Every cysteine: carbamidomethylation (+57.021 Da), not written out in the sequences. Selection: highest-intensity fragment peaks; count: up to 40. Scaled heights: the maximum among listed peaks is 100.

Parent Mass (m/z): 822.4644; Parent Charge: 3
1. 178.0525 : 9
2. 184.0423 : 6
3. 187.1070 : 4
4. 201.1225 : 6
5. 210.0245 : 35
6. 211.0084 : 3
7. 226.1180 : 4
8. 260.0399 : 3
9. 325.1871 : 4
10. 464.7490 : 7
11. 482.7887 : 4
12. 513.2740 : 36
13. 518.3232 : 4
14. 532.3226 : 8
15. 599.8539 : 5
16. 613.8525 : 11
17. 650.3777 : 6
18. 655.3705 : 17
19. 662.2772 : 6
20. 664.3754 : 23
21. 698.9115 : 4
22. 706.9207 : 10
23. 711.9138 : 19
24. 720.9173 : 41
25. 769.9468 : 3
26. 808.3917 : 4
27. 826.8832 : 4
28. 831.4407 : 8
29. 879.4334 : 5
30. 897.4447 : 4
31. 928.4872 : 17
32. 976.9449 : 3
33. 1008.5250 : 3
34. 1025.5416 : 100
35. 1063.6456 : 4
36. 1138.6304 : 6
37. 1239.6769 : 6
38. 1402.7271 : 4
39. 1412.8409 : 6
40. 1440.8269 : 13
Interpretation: TKGRPKAPQVYTIPPPKEQMAK
Estimated confidence: high
Modified residues: none
Chemical formula: C111H185N31O30S
Monoisotopic mass: 2464.3624 Da
Mass error: +3.6 ppm
Backbone bonds with an ion: 7 of 21
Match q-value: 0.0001
Neutral mass: 2464.371 Da
Fragment assignments: 201.12 (y2-NH3) | 226.12 (internal-PQ) | 325.19 (internal-PQV) | 464.75 (y8^2+) | 482.79 (b9^2+) | 513.27 (y9^2+) | 532.32 (b10^2+) | 613.85 (b11^2+) | 655.37 (b12-H2O^2+) | 664.38 (b12^2+) | 711.91 (b13-H2O^2+) | 720.92 (b13^2+) | 831.44 (y7) | 928.49 (y8) | 1008.53 (y9-NH3) | 1025.54 (y9) | 1063.65 (b10) | 1138.63 (y10) | 1239.68 (y11) | 1402.73 (y12) | 1412.84 (a13) | 1440.83 (b13)

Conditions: The study's record names Homo sapiens and Mus musculus. Protein digestion was performed with trypsin. Instrument = Q Exactive.